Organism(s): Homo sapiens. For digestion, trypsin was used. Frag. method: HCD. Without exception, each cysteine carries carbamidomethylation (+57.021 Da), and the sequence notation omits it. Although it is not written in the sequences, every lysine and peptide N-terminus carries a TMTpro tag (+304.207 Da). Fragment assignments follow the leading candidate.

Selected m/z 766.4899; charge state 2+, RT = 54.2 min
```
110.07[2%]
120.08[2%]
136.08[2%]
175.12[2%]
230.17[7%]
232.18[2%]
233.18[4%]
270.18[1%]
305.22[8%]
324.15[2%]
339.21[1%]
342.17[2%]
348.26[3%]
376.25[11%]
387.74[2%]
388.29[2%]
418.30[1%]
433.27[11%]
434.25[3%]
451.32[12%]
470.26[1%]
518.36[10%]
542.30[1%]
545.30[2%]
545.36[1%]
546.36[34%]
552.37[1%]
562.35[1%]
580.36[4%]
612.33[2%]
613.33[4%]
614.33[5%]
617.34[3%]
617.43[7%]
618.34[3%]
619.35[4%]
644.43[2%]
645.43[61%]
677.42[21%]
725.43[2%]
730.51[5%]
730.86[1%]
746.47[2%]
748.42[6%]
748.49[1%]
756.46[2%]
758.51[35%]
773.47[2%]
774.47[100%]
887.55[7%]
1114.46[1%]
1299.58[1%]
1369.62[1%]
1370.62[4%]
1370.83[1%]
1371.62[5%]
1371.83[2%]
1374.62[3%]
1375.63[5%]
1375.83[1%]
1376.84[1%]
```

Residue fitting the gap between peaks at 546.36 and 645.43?
With a residue mass of 99.07, valine (V) matches the gap of 99.07.

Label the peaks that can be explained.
[(451.32, "y1"), (580.36, "y2"), (677.42, "y3"), (774.47, "y4"), (387.74, "y4 2+"), (887.55, "y5"), (376.25, "b1"), (433.27, "b2"), (546.36, "b3"), (645.43, "b4"), (758.51, "b5"), (562.35, "y2-H2O"), (756.46, "y4-H2O"), (348.26, "a1"), (518.36, "a3"), (617.43, "a4"), (730.51, "a5"), (270.18, "int. GLV"), (324.15, "int. PPE"), (305.22, "intact tag")]

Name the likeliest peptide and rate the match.
AGLVIPPEK
Confidence: almost certain, 99%
Competing matches: none close

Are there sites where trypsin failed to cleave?
None present.

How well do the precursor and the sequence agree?
Computed m/z 766.4888, giving +1.4 ppm error.